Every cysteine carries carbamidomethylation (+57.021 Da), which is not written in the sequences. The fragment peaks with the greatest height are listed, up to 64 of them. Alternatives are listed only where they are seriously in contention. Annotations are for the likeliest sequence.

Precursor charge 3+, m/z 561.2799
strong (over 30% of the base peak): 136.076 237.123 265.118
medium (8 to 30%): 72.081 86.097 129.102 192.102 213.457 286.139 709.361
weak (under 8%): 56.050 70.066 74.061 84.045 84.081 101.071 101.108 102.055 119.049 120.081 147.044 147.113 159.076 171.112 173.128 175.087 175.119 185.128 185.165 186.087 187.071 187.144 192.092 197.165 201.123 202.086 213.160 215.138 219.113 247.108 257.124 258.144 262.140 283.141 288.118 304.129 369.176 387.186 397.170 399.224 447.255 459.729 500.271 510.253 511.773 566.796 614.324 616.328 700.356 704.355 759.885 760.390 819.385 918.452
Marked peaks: y1 = 147.113; y1 2+ = 74.061; y2 = 262.140; y4 = 447.255; y6 = 704.355; y7 = 819.385; y8 = 918.452; y8 2+ = 459.729; y9 2+ = 510.253; y10 2+ = 566.796; y11 2+ = 616.328; y13 2+ = 709.361; y14 2+ = 759.885; b2 = 265.118; y1-H2O = 129.102; y13-H2O 2+ = 700.356; b2-H2O = 247.108; b3-H2O = 304.129; a2 = 237.123; int TG = 159.076; int TV-CO = 173.128; int VL-CO = 185.165; int QG = 186.087; int GE = 187.071; int LT-CO = 187.144; int TV = 201.123; int VL = 213.160; int LT = 215.138; int GEV = 286.139; int TGE = 288.118; int TGEV = 387.186; int GEVL = 399.224; imm(V) = 72.081; imm(E-H2O) = 84.045; imm(K-NH3) = 84.081; imm(L/I) = 86.097; imm(Q) = 101.071; imm(K) = 101.108; imm(E) = 102.055; imm(Y) = 136.076; y14 2+ M+1 = 760.390
Peptide: YTGEVLTVDEQGKDK
Estimated probability: 0.99
Molecular formula: C72H116N18O28
Monoisotopic mass: 1680.8206 Da
Bonds covered: 11 of 14
Source protein: Succinate dehydrogenase [ubiquinone] flavoprotein subunit, mitochondrial (CNAG_04189, J9VU59)
Location: 405-419
Order taken from the database: G3-E4, E10-Q11, G12-K13

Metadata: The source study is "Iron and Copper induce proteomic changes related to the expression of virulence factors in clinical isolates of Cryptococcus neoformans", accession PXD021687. Sample from Cryptococcus neoformans VNI. Experimental condition: strain: clinical isolate 2807 (VNI); material: cytoplasmic protein extract of yeast cells; medium: minimal medium. Enzyme: trypsin. MS instrument: Q Exactive HF.